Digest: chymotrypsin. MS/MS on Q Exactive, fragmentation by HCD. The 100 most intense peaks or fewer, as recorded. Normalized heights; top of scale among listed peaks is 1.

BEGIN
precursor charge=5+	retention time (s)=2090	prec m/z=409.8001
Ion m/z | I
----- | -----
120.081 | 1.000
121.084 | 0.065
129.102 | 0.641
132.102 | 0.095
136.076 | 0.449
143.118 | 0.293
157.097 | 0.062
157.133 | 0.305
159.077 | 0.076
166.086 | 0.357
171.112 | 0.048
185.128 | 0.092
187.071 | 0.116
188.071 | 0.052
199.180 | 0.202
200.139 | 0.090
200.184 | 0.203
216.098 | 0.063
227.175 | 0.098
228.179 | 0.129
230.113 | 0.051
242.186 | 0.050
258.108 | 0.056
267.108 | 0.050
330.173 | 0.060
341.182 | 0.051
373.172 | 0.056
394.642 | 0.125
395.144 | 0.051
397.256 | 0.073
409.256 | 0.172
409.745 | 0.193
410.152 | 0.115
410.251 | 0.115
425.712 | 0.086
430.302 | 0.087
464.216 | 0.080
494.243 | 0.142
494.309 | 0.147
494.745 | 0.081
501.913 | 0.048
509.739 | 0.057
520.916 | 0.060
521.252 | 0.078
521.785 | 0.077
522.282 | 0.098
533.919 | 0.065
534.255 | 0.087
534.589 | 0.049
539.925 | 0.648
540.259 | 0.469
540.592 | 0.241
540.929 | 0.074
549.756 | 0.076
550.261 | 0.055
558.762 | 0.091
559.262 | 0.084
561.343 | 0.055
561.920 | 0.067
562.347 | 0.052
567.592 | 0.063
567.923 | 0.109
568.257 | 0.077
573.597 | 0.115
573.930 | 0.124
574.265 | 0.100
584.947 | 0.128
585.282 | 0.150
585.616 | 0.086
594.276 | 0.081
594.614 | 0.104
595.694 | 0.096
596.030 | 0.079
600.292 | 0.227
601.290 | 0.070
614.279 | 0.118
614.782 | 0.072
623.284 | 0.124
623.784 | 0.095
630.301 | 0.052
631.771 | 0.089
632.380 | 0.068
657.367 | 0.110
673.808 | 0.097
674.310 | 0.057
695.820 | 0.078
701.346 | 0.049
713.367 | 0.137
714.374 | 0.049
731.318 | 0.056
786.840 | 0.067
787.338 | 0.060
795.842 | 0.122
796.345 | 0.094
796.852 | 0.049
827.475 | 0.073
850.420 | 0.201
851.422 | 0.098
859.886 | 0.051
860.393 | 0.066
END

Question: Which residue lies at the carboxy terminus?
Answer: Residue: phenylalanine (F).

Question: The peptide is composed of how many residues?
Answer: Length: 17 residues.

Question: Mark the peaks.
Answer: 120.08 imm F | 121.08 imm F isotope | 129.10 a2 | 136.08 imm Y | 157.10 b2 | 166.09 y1 | 341.18 b7-H2O 2+ | 373.17 KED internal | 425.71 y6 2+ | 494.24 y7 2+ | 494.75 y7 2+ isotope | 549.76 y8-H2O 2+ | 550.26 y8-H2O 2+ isotope | 558.76 y8 2+ | 559.26 y8 2+ isotope | 573.60 y13 3+ | 573.93 y13 3+ isotope | 574.27 y13 3+ 2nd isotope | 614.28 y9-H2O 2+ | 614.78 y9-H2O 2+ isotope | 623.28 y9 2+ | 623.78 y9 2+ isotope | 630.30 y15 3+ | 673.81 y10 2+ | 674.31 y10 2+ isotope | 713.37 y5 | 714.37 y5 isotope | 731.32 y11 2+ | 786.84 y12-H2O 2+ | 787.34 y12-H2O 2+ isotope | 795.84 y12 2+ | 796.35 y12 2+ isotope | 796.85 y12 2+ 2nd isotope | 850.42 y6 | 851.42 y6 isotope | 859.89 y13 2+ | 860.39 y13 2+ isotope

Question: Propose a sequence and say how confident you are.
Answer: VGGIKEDTEEHHLRDYF
Reliability: 99%

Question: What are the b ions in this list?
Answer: b2.

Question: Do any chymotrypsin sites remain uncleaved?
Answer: Count: 2. Location: after L13 and Y16.

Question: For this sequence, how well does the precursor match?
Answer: The deviation from the calculated m/z of 409.8003 is -0.4 ppm.